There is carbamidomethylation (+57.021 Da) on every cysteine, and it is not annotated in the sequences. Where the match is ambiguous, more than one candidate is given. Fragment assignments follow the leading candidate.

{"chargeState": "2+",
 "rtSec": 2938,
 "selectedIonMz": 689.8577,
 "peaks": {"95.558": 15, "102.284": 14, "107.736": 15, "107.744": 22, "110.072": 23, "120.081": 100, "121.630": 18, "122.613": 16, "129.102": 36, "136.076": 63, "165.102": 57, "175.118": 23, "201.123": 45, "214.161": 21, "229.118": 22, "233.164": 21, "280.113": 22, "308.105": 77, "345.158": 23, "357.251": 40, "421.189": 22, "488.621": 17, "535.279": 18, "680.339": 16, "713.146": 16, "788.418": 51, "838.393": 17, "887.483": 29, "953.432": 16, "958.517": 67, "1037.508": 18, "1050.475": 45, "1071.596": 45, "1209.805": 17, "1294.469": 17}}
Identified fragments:
357.251 → y3 +PIK
788.418 → y7
887.483 → y8 +V
958.517 → y9 +A
1071.596 → y10 +L
308.105 → b2 +FC
421.189 → b3 +L
129.102 → y1-H2O
280.113 → a2
345.158 → CLA internal
120.081 → imm(F)
Proposed sequence: FCLAVSQSEPIK (prob. 0.90)
Modified residues: only the fixed ones | Error: +3.3 ppm | Cleavages seen: 5 of 11 | Source protein: hydroxyacylglutathione hydrolase (ASPBRDRAFT_202333, A0A1L9V054) | Residues: 583-594 | Species: Aspergillus brasiliensis | Precursor neutral mass: 1377.701 Da | Residues whose order the peaks leave open: F1-C2, S6-E9, P10-K12

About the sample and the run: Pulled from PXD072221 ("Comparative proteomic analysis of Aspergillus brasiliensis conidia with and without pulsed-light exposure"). The specimen is from Aspergillus brasiliensis CBS 101740. Shotgun proteomics compared Aspergillus brasiliensis conidia exposed to a high-fluence pulsed-light treatment (xenon lamp) with untreated conidia, to assess molecular alterations such as oxidative damage. Four biological replicates per condition, label-free. Proteolysis was carried out with trypsin. Measurements were performed with Q Exactive HF as the instrument.